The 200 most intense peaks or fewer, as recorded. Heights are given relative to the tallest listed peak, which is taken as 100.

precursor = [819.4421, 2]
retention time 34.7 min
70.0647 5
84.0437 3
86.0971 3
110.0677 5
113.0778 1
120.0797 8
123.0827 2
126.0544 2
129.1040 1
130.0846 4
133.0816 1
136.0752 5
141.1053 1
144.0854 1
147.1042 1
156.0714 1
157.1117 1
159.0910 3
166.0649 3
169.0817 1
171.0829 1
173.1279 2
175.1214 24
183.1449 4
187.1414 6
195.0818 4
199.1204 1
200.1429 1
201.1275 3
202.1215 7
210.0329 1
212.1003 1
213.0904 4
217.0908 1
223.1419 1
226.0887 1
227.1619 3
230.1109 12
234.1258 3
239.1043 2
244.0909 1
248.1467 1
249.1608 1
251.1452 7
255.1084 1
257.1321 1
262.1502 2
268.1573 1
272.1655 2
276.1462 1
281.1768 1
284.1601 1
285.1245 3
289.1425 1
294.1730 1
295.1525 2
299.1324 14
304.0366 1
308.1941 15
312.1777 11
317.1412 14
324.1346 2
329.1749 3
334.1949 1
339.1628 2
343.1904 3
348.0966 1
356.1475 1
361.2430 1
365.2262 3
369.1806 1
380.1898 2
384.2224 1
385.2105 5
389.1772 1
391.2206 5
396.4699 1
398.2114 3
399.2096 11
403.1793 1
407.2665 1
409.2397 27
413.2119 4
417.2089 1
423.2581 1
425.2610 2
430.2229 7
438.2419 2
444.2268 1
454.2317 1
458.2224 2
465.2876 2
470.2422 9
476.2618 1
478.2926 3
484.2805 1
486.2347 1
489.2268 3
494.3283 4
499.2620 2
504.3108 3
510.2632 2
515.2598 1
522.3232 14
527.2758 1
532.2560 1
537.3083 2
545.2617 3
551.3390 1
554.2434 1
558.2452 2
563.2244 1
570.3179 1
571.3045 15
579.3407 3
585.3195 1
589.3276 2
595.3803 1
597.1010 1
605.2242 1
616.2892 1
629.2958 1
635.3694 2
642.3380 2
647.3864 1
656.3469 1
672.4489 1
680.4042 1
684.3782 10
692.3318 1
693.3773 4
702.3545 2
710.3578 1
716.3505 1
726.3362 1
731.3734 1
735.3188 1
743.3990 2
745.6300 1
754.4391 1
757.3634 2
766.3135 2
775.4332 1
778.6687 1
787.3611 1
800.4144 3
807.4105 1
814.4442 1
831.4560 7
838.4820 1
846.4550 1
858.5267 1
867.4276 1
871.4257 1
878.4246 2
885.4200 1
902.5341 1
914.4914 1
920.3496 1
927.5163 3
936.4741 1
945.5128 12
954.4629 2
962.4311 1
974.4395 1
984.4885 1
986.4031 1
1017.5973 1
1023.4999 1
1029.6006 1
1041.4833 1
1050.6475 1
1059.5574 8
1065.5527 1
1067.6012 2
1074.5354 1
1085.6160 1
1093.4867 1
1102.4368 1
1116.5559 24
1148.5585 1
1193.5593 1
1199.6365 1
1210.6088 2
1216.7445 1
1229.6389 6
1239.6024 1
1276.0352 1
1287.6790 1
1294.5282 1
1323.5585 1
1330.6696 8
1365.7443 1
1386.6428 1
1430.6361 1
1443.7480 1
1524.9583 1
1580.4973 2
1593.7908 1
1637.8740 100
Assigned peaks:
  175.1214 y1 +R
  312.1777 y2 +H
  399.2096 y3 +S
  470.2422 y4 +A
  571.3045 y5 +T
  684.3782 y6 +L
  831.4560 y7 +F
  1116.5559 y10 +GNN
  1229.6389 y11 +L
  1330.6696 y12 +T
  1443.7480 y13 +I
  308.1941 b3 +PPI
  409.2397 b4 +T
  522.3232 b5 +L
  579.3407 b6 +G
  1067.6012 b10
  295.1525 y2-NH3
  504.3108 b5-H2O
  1637.8740 precursor
  70.0647 P immonium
  86.0971 L/I immonium
  120.0797 F immonium
Putative peptide: PPITLGNNFLTASHR
Conf.: 99%
Competing matches: none in contention
Elemental formula: C73H116N22O21; Calculated mass: 1636.8685 Da; Explained intensity: 47%; Species: Homo sapiens; Precursor neutral mass: 1636.870 Da; Specificity: one end was not made by the enzyme; Residues whose order the peaks leave open: none

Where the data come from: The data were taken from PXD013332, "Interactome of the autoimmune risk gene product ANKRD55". This one is from Homo sapiens. Digestion of the proteins employed trypsin. Ion dissociation was performed by CID.